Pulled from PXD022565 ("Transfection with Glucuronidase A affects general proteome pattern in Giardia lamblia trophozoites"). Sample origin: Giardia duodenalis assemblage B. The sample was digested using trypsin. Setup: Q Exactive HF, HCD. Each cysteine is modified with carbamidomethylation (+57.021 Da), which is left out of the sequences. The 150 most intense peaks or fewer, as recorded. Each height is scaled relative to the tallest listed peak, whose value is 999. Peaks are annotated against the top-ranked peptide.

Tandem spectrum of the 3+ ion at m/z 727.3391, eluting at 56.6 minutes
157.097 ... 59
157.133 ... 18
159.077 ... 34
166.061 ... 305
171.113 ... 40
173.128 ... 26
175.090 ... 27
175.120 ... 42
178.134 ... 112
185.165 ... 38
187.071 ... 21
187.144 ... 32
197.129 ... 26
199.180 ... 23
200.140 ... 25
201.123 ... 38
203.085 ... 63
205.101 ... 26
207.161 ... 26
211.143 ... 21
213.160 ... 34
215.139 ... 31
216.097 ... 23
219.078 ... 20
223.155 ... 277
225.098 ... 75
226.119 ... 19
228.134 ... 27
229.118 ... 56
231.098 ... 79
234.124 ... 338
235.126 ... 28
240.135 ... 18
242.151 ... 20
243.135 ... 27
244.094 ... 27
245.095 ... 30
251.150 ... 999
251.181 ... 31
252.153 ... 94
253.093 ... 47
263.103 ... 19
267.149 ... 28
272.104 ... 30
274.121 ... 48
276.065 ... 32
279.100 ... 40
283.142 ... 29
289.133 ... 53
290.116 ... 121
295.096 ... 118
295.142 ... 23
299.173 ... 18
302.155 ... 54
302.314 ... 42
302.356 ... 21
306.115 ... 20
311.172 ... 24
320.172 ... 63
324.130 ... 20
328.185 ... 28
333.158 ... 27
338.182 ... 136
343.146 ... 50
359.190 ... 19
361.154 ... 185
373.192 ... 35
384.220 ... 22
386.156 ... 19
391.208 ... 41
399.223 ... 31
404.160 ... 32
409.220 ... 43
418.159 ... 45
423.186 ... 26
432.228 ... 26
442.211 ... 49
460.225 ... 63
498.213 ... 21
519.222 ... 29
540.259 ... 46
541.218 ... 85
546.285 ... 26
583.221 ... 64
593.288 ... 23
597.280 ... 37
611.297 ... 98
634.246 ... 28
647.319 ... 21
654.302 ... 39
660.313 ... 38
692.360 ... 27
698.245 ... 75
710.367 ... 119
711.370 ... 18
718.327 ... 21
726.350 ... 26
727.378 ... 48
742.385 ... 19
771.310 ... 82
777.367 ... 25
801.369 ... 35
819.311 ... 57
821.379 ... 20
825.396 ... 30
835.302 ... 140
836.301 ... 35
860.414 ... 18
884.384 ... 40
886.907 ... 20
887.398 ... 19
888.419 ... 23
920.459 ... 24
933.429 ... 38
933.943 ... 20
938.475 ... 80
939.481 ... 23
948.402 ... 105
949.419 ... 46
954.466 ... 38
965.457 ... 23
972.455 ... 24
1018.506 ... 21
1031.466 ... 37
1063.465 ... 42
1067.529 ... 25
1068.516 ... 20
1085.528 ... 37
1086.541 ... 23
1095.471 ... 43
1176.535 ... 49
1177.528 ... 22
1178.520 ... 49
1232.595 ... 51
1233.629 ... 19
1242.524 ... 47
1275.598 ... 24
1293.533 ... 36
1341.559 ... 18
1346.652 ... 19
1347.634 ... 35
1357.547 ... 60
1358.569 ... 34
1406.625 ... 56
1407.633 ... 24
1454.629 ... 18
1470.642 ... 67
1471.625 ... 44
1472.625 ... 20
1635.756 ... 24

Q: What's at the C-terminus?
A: E (glutamate).

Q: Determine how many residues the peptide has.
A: It contains 18 residues.

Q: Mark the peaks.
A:
- 295.096: y2
- 423.186: y3
- 583.221: y4
- 698.245: y5
- 835.302: y6
- 418.159: y6++
- 948.402: y7
- 1095.471: y8
- 1242.524: y9
- 1357.547: y10
- 1470.642: y11
- 251.150: b2
- 338.182: b3
- 409.220: b4
- 540.259: b5
- 611.297: b6
- 710.367: b7
- 938.475: b9
- 1085.528: b10
- 1232.595: b11
- 231.098: y2-CH4SO
- 359.190: y3-CH4SO
- 519.222: y4-CH4SO
- 634.246: y5-CH4SO
- 771.310: y6-CH4SO
- 386.156: y6-CH4SO++
- 1031.466: y8-CH4SO
- 320.172: b3-H2O
- 391.208: b4-H2O
- 593.288: b6-H2O
- 692.360: b7-H2O
- 920.459: b9-H2O
- 1067.529: b10-H2O
- 223.155: a2
- 159.077: internal-SA
- 171.113: internal-AV
- 175.090: internal-AM-CO
- 185.165: internal-VL-CO
- 201.123: internal-LD-CO
- 203.085: internal-AM
- 213.160: internal-VL
- 225.098: internal-HS
- 229.118: internal-LD
- 253.093: internal-HD
- 263.103: internal-DF
- 267.149: internal-FF-CO
- 272.104: internal-SAM-H2O
- 274.121: internal-AMA
- 276.065: internal-DC
- 289.133: internal-CK
- 290.116: internal-SAM
- 295.142: internal-FF
- 302.155: internal-MAV
- 328.185: internal-VLD
- 361.154: internal-SAMA
- 373.192: internal-AMAV
- 399.223: internal-AVLD
- 404.160: internal-DCK
- 541.218: internal-HDCK
- 252.153: b2 M+1
- 711.370: b7 M+1
- 836.301: y6 M+1
- 939.481: b9 M+1
- 1086.541: b10 M+1

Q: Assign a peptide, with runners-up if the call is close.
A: LHSAMAVLDFFLHDCKM(+15.99)E
Confidence: 0.99
Other contenders: none

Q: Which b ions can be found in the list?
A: b2, b3, b4, b5, b6, b7, b9, b10 and b11.

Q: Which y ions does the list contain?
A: y2, y3, y4, y5, y6, y7, y8, y9, y10 and y11.

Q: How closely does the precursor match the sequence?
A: Since the calculated m/z is 727.3373, the error works out to +2.5 ppm.

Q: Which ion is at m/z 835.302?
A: m/z 835.302 is identified as y6, representing the last 6 residues (HDCKME), charge 1+.